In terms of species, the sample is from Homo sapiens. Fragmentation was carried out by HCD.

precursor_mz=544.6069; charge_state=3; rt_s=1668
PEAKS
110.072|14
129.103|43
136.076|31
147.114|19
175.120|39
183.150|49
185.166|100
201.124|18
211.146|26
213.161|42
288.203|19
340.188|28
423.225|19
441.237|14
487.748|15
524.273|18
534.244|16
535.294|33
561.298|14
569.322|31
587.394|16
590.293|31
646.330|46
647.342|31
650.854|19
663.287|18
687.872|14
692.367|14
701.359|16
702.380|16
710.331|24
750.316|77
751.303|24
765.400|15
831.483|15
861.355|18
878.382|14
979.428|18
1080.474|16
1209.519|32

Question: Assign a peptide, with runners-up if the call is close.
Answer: LVPIETTQSEEEEK
Probability correct: 99%

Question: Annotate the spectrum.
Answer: y1-H2O = 129.10; y1 = 147.11; a2 = 185.17; b2 = 213.16; int(PIE) = 340.19; int(PIET) = 441.24; y4 = 534.24; y5 = 663.29; y12^2 = 710.33; y6 = 750.32; y7-NH3 = 861.36; y7 = 878.38; y8 = 979.43; y9 = 1080.47; y10 = 1209.52

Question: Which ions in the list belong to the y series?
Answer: y1, y4, y5, y6, y7, y8, y9, y10 and y12.

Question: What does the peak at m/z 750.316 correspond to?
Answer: The signal at m/z 750.316 corresponds to y6, namely the last 6 residues (SEEEEK), charge 1+.